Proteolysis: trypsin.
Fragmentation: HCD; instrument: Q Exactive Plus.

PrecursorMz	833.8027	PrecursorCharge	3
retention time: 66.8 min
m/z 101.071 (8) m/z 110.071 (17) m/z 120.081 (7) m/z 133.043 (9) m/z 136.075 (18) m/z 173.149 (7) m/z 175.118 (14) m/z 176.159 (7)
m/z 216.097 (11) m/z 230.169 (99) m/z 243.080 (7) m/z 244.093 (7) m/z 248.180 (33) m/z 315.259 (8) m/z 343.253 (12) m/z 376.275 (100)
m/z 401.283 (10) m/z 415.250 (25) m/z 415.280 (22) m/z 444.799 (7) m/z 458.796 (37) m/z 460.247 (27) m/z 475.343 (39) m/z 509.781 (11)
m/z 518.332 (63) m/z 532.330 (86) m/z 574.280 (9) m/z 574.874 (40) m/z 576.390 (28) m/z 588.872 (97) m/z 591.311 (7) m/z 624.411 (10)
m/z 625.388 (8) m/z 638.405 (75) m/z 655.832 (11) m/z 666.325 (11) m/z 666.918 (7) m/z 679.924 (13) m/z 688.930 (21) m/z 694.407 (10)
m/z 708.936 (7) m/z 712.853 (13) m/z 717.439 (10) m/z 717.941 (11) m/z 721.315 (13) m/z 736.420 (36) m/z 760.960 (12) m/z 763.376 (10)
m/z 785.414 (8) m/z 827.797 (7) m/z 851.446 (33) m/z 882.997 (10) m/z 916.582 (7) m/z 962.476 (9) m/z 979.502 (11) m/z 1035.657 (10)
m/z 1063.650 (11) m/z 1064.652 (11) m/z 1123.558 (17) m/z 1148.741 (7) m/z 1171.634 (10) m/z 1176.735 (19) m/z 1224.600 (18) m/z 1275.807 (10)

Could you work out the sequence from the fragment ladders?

Precursor m/z = 833.8027, charge = 3+, neutral mass = 2498.386 Da.

y-ion series, C-terminus onward, starting at 19.018 (water plus a proton):
y1 376.275: +357.257 = K(+229.16)
y2 475.343: +99.068 = V
y3 576.390: +101.047 = T
y4 736.420: +160.030 = C(+57.02)
y5 851.446: +115.026 = D
y6 979.502: +128.056 = Q
y8 1123.558: +144.056 = possibly G + S (order not shown)
y9 1224.600: +101.042 = T
Mass difference, last y ion to MH+: 1274.79 = residues not identified by this step

b-ion ladder, read starting at the N-terminus, from a single proton (1.007):
b1 343.253: +342.246 = L/I with the terminal +229.16
b(n) 916.582: +573.329 = residues not identified by this step
b(n) 1063.650: +147.068 = F
b(n) 1176.735: +113.085 = L/I
b(n) 1275.807: +99.072 = V

From these steps alone: [TMT6plex]-L(573.329 Da)FLVT(144.056 Da)QDC[Carbamidomethyl]TVK[TMT6plex]. L stands for leucine or isoleucine, which have the same mass.

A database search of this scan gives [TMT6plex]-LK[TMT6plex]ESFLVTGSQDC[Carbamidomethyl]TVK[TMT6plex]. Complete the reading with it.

573.329: K[TMT6plex]ES, 573.333 by calculation
144.056: GS, 144.053 by calculation
Its calculated mass is 2498.402 Da, and the precursor gives 2498.386.

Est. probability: 99%
Ions assigned: 101.071 -> Imm-Q | 120.081 -> Imm-F | 133.043 -> Imm-C(cam) | 216.097 -> internal SQ | 230.169 -> intact tag | 244.093 -> internal QD | 315.259 -> a1 | 343.253 -> b1 | 376.275 -> y1 | 415.280 -> b3²⁺ | 458.796 -> b4²⁺ | 475.343 -> y2 | 532.330 -> b5²⁺ | 576.390 -> y3 | 588.872 -> b6²⁺ | 638.405 -> b7²⁺ | 679.924 -> b8-H2O²⁺ | 688.930 -> b8²⁺ | 717.439 -> b9²⁺ | 717.941 -> b9²⁺+i | 736.420 -> y4 | 760.960 -> b10²⁺ | 827.797 -> prec-H2O³⁺ | 851.446 -> y5 | 916.582 -> b4 | 962.476 -> y6-NH3 | 979.502 -> y6 | 1035.657 -> a5 | 1063.650 -> b5 | 1064.652 -> b5+i | 1123.558 -> y8 | 1148.741 -> a6 | 1176.735 -> b6 | 1224.600 -> y9 | 1275.807 -> b7